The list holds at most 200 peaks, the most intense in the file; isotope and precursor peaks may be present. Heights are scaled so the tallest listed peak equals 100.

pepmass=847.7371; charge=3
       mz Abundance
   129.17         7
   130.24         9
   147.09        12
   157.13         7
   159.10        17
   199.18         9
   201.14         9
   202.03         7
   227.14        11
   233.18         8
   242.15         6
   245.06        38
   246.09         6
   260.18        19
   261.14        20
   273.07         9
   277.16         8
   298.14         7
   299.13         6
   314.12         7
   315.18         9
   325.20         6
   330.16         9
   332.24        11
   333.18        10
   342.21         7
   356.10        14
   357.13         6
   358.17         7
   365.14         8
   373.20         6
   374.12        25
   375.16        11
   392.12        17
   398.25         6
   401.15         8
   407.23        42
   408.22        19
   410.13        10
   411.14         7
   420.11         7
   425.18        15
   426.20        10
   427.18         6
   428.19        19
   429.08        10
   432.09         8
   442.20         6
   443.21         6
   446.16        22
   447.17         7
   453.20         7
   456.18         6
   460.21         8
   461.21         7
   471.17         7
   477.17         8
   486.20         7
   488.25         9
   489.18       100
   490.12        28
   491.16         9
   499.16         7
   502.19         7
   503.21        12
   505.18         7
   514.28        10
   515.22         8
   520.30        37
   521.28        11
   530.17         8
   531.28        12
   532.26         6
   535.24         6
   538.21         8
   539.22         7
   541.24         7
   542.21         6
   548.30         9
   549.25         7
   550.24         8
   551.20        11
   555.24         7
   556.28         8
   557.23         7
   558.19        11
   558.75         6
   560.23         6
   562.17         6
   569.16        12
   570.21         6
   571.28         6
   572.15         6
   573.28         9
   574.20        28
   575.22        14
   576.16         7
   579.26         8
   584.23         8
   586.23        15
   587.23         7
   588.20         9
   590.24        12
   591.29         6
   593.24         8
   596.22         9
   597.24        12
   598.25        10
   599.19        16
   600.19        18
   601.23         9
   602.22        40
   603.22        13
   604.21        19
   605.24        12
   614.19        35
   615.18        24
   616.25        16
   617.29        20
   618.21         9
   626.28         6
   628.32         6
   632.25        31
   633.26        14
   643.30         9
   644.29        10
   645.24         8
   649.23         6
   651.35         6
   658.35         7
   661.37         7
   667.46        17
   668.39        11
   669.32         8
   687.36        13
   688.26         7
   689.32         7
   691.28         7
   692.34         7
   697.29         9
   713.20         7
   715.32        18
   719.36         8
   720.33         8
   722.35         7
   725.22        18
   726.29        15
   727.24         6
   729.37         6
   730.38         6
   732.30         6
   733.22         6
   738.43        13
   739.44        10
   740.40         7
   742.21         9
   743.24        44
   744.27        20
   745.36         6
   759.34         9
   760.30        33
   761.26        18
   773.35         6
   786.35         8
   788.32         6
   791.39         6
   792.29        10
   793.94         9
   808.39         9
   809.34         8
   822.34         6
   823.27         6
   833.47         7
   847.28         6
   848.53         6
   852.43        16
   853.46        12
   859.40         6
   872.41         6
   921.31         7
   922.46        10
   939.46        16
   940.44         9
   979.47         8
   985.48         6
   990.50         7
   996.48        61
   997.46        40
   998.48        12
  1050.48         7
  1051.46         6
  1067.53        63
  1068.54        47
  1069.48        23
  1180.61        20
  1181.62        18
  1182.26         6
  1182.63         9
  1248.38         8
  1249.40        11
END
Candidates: {"EDSNWQPM(ox)EDLLAGSNAFLFLK": "almost certain"}
Mods: oxidation on M8; Molecular formula: C114H169N27O37S; Calculated mass: 2540.1893 Da; Mass error: +0.1 ppm; Explained intensity: 31%; Bond coverage: 16 of 21; From protein: Large ribosomal subunit protein uL10 (rplJ, Q119S8); Residues: 66-87; Neutral mass: 2540.189 Da; Residues the ladder does not order: E1-D2, S3-N4, P7-D10
Peak assignments: y1 = 147.09 | Imm-W = 159.10 | y2-H2O = 242.15 | b2 = 245.06 | y2 = 260.18 | b3-H2O = 314.12 | y3 = 407.23 | b4 = 446.16 | b4 M+1 = 447.17 | y4 = 520.30 | y4 M+1 = 521.28 | b5-H2O = 614.19 | b5 = 632.25 | b5 M+1 = 633.26 | y5 = 667.46 | y6 = 738.43 | b6-H2O = 742.21 | b6-NH3 = 743.24 | b6-NH3 M+1 = 744.27 | b6 = 760.30 | b6 M+1 = 761.26 | y7 = 852.43 | y8-NH3 = 922.46 | y8 = 939.46 | y8 M+1 = 940.44 | y9 = 996.48 | y9 M+1 = 997.46 | y10 = 1067.53 | y10 M+1 = 1068.54 | y11 = 1180.61 | y11 M+1 = 1181.62 | b10 = 1248.38

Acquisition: Organism: Trichodesmium erythraeum IMS101. Digestion was done with trypsin. The mass spectrometer used for acquisition was Orbitrap Fusion. Fragment masses are of low resolution, good to about 0.5 m/z.